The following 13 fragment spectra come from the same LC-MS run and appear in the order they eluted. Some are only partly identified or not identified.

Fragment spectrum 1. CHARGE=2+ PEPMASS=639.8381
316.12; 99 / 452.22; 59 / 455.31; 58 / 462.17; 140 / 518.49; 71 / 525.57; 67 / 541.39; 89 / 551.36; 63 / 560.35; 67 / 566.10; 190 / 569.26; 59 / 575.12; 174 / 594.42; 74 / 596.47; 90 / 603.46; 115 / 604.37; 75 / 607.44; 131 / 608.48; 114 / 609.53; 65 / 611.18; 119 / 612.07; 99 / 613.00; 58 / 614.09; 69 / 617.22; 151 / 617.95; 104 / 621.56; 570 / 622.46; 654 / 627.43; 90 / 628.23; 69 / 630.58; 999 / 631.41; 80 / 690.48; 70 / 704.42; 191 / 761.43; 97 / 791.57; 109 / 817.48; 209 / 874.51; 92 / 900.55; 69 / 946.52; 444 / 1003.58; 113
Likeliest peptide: FK(+57.02)EIAAEQGTK, probability 0.25; alternatively (+57.02)-FKEIAAEQGTK, probability 0.10
Ions assigned under the best match: y7 at 704.42; y8 at 817.48; y9 at 946.52; b3 at 462.17; b2-NH3 at 316.12; a9 at 1003.58; precursor-H2O^2 at 630.58

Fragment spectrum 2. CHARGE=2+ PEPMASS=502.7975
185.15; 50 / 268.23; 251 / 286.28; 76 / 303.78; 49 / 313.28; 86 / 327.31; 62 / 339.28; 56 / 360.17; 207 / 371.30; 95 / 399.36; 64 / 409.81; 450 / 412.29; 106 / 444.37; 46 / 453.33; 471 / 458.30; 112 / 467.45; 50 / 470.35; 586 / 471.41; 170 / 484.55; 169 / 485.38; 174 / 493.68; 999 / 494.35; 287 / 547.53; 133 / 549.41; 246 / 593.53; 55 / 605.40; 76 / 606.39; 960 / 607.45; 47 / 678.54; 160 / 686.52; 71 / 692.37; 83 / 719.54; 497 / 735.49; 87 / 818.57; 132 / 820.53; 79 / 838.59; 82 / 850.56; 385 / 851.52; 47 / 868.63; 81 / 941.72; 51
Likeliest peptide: VSVLGHVQR(+10.01), probability 0.99
Mods: a heavy SILAC label on R9 | Chemical formula: C37[13C]6H75N11[15N]4O12 | Monoisotopic mass: 1003.5802 Da
Ions assigned: y1 at 185.15; y2 at 313.28; y3 at 412.29; y4 at 549.41; y5 at 606.39; y5^2 at 303.78; y6 at 719.54; y6^2 at 360.17; y7 at 818.57; y7^2 at 409.81; y8^2 at 453.33; b3 at 286.28; b4 at 399.36; b6 at 593.53; b7 at 692.37; b8 at 820.53; y8-H2O^2 at 444.37; b3-H2O at 268.23; a4 at 371.30; precursor-H2O^2 at 493.68; y5 13C at 607.45

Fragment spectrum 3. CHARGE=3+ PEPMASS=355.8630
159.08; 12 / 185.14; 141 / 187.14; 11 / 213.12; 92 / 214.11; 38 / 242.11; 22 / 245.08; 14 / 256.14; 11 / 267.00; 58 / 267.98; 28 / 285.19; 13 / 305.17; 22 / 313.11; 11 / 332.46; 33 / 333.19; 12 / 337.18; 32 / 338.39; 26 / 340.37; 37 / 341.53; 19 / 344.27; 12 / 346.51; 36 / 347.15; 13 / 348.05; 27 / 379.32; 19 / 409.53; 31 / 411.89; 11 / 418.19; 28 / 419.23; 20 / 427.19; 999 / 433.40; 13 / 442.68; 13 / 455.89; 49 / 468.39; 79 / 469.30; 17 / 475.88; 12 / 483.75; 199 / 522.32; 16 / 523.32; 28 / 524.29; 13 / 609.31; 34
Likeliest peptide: VLMLSEHAR(+10.01), probability 0.99
Mods: a heavy SILAC label on R9 | Chemical formula: C39[13C]6H78N10[15N]4O13S | Monoisotopic mass: 1064.5676 Da
Ions assigned: y1 at 185.14; y5 at 609.31; y5^2 at 305.17; y7^2 at 427.19; y8^2 at 483.75; b2 at 213.12; b6^2 at 337.18

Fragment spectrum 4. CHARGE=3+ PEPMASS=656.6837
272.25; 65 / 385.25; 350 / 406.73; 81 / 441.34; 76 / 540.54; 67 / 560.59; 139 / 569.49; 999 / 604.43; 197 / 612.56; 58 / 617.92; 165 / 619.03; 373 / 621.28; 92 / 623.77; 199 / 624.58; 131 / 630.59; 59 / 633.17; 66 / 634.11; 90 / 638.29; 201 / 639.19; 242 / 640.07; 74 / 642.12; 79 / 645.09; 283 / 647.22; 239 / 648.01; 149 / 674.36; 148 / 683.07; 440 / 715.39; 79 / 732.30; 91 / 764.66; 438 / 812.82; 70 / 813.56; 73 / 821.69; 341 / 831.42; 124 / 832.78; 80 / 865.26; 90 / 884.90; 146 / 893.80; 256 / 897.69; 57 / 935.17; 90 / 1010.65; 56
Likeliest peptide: (+26.02)-VGGSNYQVPVEVRPERR, probability 0.80
Ions assigned: y6^2 at 406.73; y9^2 at 569.49; y10^2 at 619.03; y11^2 at 683.07; y12^2 at 764.66; y13^2 at 821.69; y14^2 at 865.26; y15^2 at 893.80; b5 at 441.34; b6 at 604.43; b7 at 732.30; b8 at 831.42; b16^2 at 897.69; b7-NH3 at 715.39; b10-NH3 at 1010.65

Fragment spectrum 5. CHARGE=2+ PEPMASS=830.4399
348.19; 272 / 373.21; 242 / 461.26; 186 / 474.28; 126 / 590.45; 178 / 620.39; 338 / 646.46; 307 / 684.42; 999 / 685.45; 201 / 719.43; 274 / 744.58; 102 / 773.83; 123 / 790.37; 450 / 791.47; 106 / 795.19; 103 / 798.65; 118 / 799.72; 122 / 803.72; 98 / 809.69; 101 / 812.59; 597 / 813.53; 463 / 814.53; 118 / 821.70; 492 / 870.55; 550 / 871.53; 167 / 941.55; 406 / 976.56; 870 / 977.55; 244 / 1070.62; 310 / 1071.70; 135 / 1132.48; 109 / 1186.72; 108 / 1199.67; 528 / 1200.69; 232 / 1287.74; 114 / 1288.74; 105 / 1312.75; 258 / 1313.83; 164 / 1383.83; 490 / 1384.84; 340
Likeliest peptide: (+26.02)-IHAIEEAGEPLTPTR, probability 0.80
Ions assigned: y3 at 373.21; y4 at 474.28; y6 at 684.42; y7 at 813.53; y8 at 870.55; y9 at 941.55; y10 at 1070.62; y11 at 1199.67; y12 at 1312.75; y13 at 1383.83; b3 at 348.19; b4 at 461.26; b5 at 590.45; b6 at 719.43; b7 at 790.37; b9 at 976.56; b11 at 1186.72; b12 at 1287.74; precursor-H2O^2 at 821.70; y6 13C at 685.45; b7 13C at 791.47; y7 13C at 814.53; y8 13C at 871.53; b9 13C at 977.55; y10 13C at 1071.70; y11 13C at 1200.69; b12 13C at 1288.74; y12 13C at 1313.83

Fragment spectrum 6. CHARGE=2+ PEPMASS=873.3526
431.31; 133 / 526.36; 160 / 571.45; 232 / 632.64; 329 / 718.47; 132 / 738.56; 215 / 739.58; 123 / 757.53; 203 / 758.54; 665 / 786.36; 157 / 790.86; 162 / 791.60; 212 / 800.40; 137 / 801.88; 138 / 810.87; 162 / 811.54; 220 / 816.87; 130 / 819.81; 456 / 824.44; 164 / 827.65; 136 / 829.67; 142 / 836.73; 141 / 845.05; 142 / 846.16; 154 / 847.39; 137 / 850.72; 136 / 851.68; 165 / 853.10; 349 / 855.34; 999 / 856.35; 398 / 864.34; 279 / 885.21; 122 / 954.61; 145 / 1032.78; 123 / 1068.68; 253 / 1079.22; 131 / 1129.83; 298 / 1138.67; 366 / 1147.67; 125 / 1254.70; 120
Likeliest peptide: SSTSEDANEM(+15.99)C(+57.02)SFVR(+10.01), probability 0.70
Ions assigned: y3 at 431.31; y7 at 954.61; y10 at 1254.70; y8 or b10 at 1068.68; precursor-H2O^2 at 864.34

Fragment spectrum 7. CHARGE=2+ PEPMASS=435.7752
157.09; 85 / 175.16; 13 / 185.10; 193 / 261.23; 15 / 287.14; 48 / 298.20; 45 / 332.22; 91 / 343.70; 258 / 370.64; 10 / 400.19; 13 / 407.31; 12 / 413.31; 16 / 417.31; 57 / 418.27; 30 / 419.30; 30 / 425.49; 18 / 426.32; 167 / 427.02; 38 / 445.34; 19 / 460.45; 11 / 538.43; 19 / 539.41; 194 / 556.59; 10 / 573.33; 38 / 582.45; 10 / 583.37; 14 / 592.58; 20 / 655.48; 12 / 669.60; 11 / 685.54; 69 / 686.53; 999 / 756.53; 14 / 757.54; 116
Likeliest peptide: IAFLQLR(+10.01), probability 0.99
Mods: a heavy SILAC label on R7 | Chemical formula: C35[13C]6H69N7[15N]4O9 | Monoisotopic mass: 869.5362 Da
Ions assigned: y2 at 298.20; y3 at 426.32; y4 at 539.41; y5 at 686.53; y5^2 at 343.70; y6 at 757.54; b3 at 332.22; b5 at 573.33; a2 at 157.09; a4 at 417.31; y1 or b2 at 185.10; precursor-H2O^2 at 427.02

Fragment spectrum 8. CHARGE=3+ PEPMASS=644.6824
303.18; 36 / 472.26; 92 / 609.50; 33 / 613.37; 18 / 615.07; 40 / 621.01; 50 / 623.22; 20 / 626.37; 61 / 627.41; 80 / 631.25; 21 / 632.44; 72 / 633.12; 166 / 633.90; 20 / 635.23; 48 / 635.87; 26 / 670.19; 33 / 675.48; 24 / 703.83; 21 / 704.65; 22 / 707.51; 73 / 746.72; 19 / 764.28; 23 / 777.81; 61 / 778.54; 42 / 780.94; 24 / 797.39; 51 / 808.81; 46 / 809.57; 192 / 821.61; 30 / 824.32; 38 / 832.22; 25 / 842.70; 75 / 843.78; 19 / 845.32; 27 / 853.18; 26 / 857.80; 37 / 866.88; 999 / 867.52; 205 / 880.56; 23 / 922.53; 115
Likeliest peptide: QHIYQPLIDQLLAEDK(+8.01), probability 0.45
Ions assigned: y7 at 824.32; b5 at 670.19; b11^2 at 675.48; y8-NH3 at 922.53

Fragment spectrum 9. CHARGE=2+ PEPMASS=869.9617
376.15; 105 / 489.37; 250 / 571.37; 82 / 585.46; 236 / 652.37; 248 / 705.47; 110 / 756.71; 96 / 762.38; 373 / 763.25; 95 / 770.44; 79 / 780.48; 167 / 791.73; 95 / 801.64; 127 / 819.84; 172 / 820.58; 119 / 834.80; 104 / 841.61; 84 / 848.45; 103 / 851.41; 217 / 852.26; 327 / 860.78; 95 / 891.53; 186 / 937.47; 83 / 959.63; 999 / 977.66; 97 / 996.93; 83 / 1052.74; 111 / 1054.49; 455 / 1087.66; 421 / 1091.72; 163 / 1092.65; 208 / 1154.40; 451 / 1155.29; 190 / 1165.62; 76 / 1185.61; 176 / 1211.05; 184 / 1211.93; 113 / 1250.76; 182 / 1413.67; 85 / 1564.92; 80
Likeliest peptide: (+26.02)-VSYLYQPYNPSILR, probability 0.35
Ions assigned: y5 at 585.46; y8 at 959.63; y9 at 1087.66; y10 at 1250.76; b3 at 376.15; b4 at 489.37; b5 at 652.37; b6 at 780.48; b13 at 1564.92; b6-H2O at 762.38; b6-H2O 13C at 763.25

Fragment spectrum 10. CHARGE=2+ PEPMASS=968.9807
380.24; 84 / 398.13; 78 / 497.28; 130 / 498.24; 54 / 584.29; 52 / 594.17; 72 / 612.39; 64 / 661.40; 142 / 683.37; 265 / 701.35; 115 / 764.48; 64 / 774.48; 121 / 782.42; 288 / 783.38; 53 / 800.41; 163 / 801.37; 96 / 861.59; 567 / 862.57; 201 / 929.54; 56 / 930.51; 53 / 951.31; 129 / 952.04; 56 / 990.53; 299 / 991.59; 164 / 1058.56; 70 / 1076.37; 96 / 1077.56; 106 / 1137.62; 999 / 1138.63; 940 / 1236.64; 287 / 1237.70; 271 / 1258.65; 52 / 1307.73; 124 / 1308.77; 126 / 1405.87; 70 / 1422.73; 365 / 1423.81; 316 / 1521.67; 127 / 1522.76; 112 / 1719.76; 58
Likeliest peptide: EAGSAVDAVFESIQN(+0.98)SLAK, probability 0.70; alternatively EAGSAVDAVFESIQ(+0.98)NSLAK, probability 0.25
Ions assigned under the best match: y6 at 661.40; y7 at 774.48; y8 at 861.59; y9 at 990.53; y10 at 1137.62; y11 at 1236.64; y12 at 1307.73; y13 at 1422.73; y14 at 1521.67; b8 at 701.35; b9 at 800.41; b11 at 1076.37; b17 at 1719.76; b5-H2O at 398.13; b6-H2O at 497.28; b7-H2O at 612.39; b8-H2O at 683.37; b9-H2O at 782.42; b10-H2O at 929.54; b11-H2O at 1058.56; b13-H2O at 1258.65; b9-H2O 13C at 783.38; b9 13C at 801.37; y8 13C at 862.57; y9 13C at 991.59; y11 13C at 1237.70; y12 13C at 1308.77; y13 13C at 1423.81; y14 13C at 1522.76

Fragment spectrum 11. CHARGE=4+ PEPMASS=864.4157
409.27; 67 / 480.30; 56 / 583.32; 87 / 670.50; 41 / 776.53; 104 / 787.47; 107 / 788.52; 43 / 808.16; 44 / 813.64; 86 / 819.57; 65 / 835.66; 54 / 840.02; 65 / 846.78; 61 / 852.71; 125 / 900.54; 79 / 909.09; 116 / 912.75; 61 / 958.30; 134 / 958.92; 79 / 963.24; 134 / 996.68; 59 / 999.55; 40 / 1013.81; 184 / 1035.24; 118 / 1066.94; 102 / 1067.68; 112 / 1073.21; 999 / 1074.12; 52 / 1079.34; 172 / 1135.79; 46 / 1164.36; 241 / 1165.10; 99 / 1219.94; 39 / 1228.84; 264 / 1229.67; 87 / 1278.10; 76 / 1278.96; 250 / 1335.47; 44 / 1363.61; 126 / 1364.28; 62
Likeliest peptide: (+26.02)-VLNDDFGLVEGLMTTIHAYTGDQNTQDAPHR, probability 0.85
Mods: an acetaldehyde adduct on the N-terminus | Monoisotopic mass: 3453.6259 Da
Ions assigned: y3 at 409.27; y4 at 480.30; y16^2 at 912.75; y17^2 at 963.24; y18^2 at 1013.81; y19^2 at 1079.34; y20^2 at 1135.79; y21^2 at 1164.36; y21^3 at 776.53; y22^2 at 1228.84; y22^3 at 819.57; y23^2 at 1278.10; y23^3 at 852.71; y25^2 at 1363.61; y26^3 at 958.30; y27^3 at 996.68; y28^3 at 1035.24; y29^3 at 1073.21; b5 at 583.32; b7 at 787.47; b8 at 900.54; b9 at 999.55; b7 13C at 788.52

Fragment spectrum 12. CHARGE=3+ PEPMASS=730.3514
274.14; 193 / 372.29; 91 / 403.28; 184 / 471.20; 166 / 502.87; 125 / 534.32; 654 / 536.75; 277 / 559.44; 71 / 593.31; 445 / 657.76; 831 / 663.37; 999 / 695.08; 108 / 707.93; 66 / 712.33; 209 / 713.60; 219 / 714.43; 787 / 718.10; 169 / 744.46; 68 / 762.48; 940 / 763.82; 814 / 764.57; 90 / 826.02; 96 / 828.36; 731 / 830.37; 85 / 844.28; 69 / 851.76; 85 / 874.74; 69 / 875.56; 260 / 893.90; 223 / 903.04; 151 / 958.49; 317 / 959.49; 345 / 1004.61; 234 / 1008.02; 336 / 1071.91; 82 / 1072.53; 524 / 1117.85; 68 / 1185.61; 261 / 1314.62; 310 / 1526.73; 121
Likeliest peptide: (+26.02)-VDMVDDEELLELVEMEVR, probability 0.75
Ions assigned: y2 at 274.14; y3 at 403.28; y4 at 534.32; y5 at 663.37; y6 at 762.48; y7 at 875.56; y8 at 1004.61; y8^2 at 502.87; y9^2 at 559.44; b3 at 372.29; b4 at 471.20; b7 at 830.37; b8 at 959.49; b9 at 1072.53; b9^2 at 536.75; b10 at 1185.61; b10^2 at 593.31; b11 at 1314.62; b11^2 at 657.76; b12^2 at 714.43; b13 at 1526.73; b13^2 at 763.82; b14^2 at 828.36; b15^2 at 893.90; b16^2 at 958.49; b17^2 at 1008.02; y6-H2O at 744.46

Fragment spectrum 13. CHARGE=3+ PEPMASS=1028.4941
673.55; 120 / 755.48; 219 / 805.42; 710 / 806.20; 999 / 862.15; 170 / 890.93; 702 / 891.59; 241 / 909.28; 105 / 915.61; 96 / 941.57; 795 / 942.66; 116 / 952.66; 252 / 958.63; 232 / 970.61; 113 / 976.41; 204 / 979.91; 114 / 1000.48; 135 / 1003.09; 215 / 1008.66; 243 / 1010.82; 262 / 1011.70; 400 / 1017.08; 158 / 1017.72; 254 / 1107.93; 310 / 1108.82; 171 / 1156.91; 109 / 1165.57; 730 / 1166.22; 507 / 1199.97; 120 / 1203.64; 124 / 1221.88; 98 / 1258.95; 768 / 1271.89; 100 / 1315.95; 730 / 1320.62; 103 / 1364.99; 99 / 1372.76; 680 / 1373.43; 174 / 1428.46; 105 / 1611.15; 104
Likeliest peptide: (+26.02)-DAQNNWDFWTGLPEALHQVTILMSDR, probability 0.35
Ions assigned: y10 at 1199.97; y14^2 at 805.42; y15^2 at 862.15; y16^2 at 890.93; y19^2 at 1107.93; y20^2 at 1165.57; y23^3 at 915.61; b6 at 755.48; b8 at 1017.72; b9 at 1203.64; b17^2 at 1011.70; b8-NH3 at 1000.48

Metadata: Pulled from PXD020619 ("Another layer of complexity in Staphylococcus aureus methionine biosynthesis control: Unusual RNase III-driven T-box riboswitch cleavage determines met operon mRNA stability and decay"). The sample material stems from Staphylococcus aureus subsp. aureus str. Newman. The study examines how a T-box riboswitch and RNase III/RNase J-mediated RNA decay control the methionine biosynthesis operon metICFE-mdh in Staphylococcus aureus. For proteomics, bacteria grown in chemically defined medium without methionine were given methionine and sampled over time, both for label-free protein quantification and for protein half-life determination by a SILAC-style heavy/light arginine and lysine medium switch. Digestion was done with trypsin. For these spectra the fragmentation method was CID. The fragment scans are low resolution (about ±0.5 m/z).